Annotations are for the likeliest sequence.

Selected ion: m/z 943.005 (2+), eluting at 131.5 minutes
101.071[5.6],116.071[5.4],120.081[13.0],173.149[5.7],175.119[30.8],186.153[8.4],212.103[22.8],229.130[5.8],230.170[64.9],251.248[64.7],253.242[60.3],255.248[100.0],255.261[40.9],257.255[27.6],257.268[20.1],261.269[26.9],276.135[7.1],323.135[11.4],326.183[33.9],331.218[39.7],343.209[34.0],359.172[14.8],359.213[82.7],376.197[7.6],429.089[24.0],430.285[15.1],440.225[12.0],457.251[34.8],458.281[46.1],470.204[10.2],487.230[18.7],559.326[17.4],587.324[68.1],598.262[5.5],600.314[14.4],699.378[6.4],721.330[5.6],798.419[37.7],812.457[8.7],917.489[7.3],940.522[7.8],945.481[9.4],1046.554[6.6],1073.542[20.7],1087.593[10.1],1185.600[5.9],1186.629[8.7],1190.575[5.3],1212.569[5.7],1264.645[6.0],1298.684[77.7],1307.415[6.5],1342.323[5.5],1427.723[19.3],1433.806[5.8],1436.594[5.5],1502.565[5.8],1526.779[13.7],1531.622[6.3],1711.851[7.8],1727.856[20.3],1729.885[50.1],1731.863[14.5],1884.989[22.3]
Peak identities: y1 +R 175.119 | y3 +PA 343.209 | y4 +N 457.251 | y6 +LE 699.378 | y7 +L 812.457 | y8 +Q 940.522 | y9 +F 1087.593 | y11 +PN 1298.684 | y12 +E 1427.723 | y13 +V 1526.779 | b1 +[TMT6plex]-E 359.213 | b2 +V 458.281 | b3 +E 587.324 | b5 +PN 798.419 | b6 +F 945.481 | b7 +Q 1073.542 | b8 +L 1186.629 | y2-17 229.130 | y3-17 326.183 | y4-17 440.225 | a1 331.218 | a2 430.285 | a3 559.326 | a6 917.489 | precursor 1884.989 | int PN 212.103 | int FQ 276.135 | int PNF 359.172 | int PNFQ 487.230 | int PNFQL 600.314 | immonium Q 101.071 | immonium F 120.081 | whole tag 230.170
Candidates:
* [TMT6plex]-EVEPNFQLLENPAR (confidence 99%)
Mods: a TMT 6/10/11-plex tag on the N-terminus | Chemical formula: C81[13C]4H134N21[15N]O26 | Calculated mass: 1883.9944 Da | Bond coverage: 10 of 13 | Species: Cyprinodon variegatus | Measured neutral mass: 1883.995 Da | Order not fixed by the main ion series: P4-N5, L9-E10, P12-A13

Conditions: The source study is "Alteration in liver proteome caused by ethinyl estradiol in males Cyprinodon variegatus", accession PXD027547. The sample material stems from Cyprinodon variegatus. Experimental condition: run type: fraction series; material: liver; sex: male; TMT mix: 5 ethinyl estradiol 100 ng/L pools and 5 solvent control (DMSO) pools; time: 7 days exposure. Protein cleavage by trypsin. For these measurements the instrument was LTQ Orbitrap Elite.